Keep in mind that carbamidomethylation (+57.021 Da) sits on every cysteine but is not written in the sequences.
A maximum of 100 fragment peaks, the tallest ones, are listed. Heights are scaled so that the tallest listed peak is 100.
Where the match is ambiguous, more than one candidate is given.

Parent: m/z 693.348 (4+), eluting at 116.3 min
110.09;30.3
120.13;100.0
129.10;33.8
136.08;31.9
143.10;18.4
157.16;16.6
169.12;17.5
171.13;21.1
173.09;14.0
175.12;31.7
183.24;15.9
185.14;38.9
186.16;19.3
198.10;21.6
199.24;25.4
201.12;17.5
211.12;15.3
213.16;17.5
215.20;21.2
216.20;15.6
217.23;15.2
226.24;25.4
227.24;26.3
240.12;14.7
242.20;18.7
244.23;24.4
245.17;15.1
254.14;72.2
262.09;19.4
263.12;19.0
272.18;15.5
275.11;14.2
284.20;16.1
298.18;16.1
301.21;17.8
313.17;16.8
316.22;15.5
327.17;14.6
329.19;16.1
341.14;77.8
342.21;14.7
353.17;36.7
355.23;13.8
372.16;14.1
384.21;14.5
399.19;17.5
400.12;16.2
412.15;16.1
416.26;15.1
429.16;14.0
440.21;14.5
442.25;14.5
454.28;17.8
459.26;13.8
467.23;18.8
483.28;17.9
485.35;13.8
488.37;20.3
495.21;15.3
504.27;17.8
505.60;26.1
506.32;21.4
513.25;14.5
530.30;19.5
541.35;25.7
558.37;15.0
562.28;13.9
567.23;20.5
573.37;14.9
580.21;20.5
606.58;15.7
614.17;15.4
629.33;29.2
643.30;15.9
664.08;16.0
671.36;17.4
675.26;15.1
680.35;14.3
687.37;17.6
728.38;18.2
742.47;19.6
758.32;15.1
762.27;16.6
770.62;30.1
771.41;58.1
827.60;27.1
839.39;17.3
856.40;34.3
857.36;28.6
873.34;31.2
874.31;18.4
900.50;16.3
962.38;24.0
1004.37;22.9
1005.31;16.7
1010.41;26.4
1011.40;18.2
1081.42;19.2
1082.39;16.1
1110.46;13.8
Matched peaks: imm(F) at 120.13, y1 at 175.12, y8 at 873.34, imm(H) at 110.09, y15++ at 770.62, y16++ at 827.60, y9 at 1010.41, b9 at 1004.37, y14++ at 742.47, y5 at 530.30, y10 at 1081.42, b4 at 467.23, y8 isotope at 874.31, y9 isotope at 1011.40, y4-NH3 at 399.19, b9 isotope at 1005.31, y10 isotope at 1082.39, y6 at 643.30, b5 at 614.17, y4 at 416.26, y7 at 758.32, y3-H2O at 327.17, y5-NH3 at 513.25, b8++ at 429.16
Possible peptides:
  ELSHFAN[Deamidated]GFLIGSALMAHDDLNAAVR 85%
Matched intensity: 26% | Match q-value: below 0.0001 | Neutral mass: 2769.363 Da | Residues whose order the peaks leave open: E1-H4, A6-G8, S13-M16, A23-V25

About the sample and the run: The analysed material came from Salmonella phage SPN3US. Experimental condition: material: cells; medium: M9CA medium with glucose. Enzymatic digestion was performed using trypsin. The instrument in this experiment was Orbitrap Fusion Lumos. Low-resolution MS/MS; allow 0.5 m/z on fragment masses.